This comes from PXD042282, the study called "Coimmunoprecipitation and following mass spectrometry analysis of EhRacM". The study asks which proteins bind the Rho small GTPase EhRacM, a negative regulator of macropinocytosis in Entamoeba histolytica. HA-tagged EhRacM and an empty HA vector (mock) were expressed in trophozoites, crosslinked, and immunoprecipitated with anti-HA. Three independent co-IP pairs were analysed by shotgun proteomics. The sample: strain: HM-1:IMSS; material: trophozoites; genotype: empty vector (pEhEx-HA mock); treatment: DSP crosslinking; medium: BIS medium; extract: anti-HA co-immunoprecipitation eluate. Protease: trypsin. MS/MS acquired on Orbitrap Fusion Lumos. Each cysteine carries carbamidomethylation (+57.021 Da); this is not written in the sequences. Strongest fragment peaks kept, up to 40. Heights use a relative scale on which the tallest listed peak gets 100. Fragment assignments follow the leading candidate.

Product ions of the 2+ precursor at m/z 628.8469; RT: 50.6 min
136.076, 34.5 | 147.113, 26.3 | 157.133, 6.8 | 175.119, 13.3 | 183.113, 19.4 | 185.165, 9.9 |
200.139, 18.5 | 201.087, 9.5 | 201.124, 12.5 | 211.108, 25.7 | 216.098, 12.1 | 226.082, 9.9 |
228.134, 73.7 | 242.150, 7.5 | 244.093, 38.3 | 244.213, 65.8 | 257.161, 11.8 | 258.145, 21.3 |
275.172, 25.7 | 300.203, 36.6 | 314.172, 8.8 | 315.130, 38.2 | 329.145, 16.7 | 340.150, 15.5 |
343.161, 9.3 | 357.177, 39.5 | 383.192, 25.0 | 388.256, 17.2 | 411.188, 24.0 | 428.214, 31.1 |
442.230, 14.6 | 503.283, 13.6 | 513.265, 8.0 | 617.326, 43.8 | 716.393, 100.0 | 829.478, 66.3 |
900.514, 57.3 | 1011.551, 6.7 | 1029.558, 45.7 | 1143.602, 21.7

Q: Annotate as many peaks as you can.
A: 147.113 (y1), 275.172 (y2), 388.256 (y3), 503.283 (y4), 617.326 (y5), 716.393 (y6), 829.478 (y7), 900.514 (y8), 1029.558 (y9), 1143.602 (y10), 228.134 (b2), 357.177 (b3), 428.214 (b4), 257.161 (y2-H2O), 258.145 (y2-NH3), 1011.551 (y9-H2O), 211.108 (b2-NH3), 340.150 (b3-NH3), 411.188 (b4-NH3), 200.139 (a2), 201.087 (int. EA), 216.098 (int. NE-CO), 226.082 (int. NE-H2O), 242.150 (int. IQ), 244.093 (int. NE), 314.172 (int. EAI), 315.130 (int. NEA), 329.145 (int. VND), 343.161 (int. NDI), 442.230 (int. IVND)

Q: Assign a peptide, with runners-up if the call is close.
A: INEAIVNDIQK
Assignment confidence: 0.99

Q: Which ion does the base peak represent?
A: Peak m/z 716.393 -> y6: the last 6 residues (VNDIQK), charge 1+.

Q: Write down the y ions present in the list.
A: y1, y2, y3, y4, y5, y6, y7, y8, y9 and y10.

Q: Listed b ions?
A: b2, b3 and b4.